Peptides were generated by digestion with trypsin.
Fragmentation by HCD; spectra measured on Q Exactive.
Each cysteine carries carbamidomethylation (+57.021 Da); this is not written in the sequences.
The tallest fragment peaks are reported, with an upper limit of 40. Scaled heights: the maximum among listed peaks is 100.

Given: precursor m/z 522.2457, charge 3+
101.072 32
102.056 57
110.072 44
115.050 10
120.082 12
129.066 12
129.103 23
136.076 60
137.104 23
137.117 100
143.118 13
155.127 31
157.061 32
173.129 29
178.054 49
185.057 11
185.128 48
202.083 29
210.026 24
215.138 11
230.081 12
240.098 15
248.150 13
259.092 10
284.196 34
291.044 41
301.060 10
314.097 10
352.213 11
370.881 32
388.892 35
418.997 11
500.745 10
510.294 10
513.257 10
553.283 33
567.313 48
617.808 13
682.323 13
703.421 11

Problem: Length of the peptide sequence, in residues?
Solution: Peptide length = 14 residues.

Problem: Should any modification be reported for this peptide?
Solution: Yes. On the peptide: a heavy SILAC label on K9 and a heavy SILAC label on R14.

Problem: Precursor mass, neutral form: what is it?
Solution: The m/z less the proton mass (1.00728), all multiplied by 3, is 1563.715 Da.

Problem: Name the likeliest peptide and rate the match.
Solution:
1. SNEEGSEEK[+8.0142]GPEVR[+10.0083] | very strong

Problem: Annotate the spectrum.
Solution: [(102.056, "immonium E"), (185.057, "b2-17"), (185.128, "y1"), (202.083, "b2"), (284.196, "y2"), (314.097, "b3-17"), (352.213, "y6(2+)"), (510.294, "y4"), (553.283, "y10(2+)"), (567.313, "y5"), (617.808, "y11(2+)"), (682.323, "y12(2+)"), (703.421, "y6")]

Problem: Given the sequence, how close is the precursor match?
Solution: The calculated m/z is 522.2450, so the error is +1.3 ppm.

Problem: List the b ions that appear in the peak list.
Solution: b2.

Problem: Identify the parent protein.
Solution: 14-3-3 protein sigma (SFN, P31947, Homo sapiens), residues 69 to 82.